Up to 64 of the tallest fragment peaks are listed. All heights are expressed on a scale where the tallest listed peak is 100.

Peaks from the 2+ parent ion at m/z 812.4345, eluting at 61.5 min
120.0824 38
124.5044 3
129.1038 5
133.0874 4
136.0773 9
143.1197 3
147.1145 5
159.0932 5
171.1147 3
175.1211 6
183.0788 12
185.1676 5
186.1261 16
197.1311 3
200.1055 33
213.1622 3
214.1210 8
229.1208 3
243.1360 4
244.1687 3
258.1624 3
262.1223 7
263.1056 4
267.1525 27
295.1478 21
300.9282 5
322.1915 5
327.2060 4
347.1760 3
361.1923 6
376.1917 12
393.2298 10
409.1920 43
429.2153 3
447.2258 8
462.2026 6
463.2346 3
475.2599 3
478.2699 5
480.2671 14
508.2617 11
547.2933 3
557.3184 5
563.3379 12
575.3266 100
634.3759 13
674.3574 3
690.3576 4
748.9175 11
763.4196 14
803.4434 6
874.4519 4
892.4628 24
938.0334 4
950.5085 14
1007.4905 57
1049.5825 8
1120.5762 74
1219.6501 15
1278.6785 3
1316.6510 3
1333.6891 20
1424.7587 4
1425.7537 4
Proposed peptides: {"AQFDLVFLDPPYAK": 0.99}
Modified residues: none
Chemical formula: C79H114N16O21
Precursor mass error: +12.3 ppm
Bonds covered: 10 of 13
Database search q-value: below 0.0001
Precursor neutral mass: 1622.854 Da
Identified fragments: imm F = 120.08, y1-H2O = 129.10, imm Y = 136.08, y1 = 147.11, b2-NH3 = 183.08, b2 = 200.11, b3 = 347.18, int. FDL = 376.19, int. PPYA = 429.22, b4 = 462.20, int. FDLV = 475.26, y4 = 478.27, y5 = 575.33, b6 = 674.36, y6 = 690.36, y7 = 803.44, y8 = 950.51, y9 = 1049.58, y12 = 1424.76, y12 isotope = 1425.75

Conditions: The sample: material: bacterial cells; medium: meat simulation medium; time: exponential growth phase. Enzyme used for proteolysis: trypsin. The measurements used Q Exactive HF-X as the mass spectrometer and HCD for fragmentation.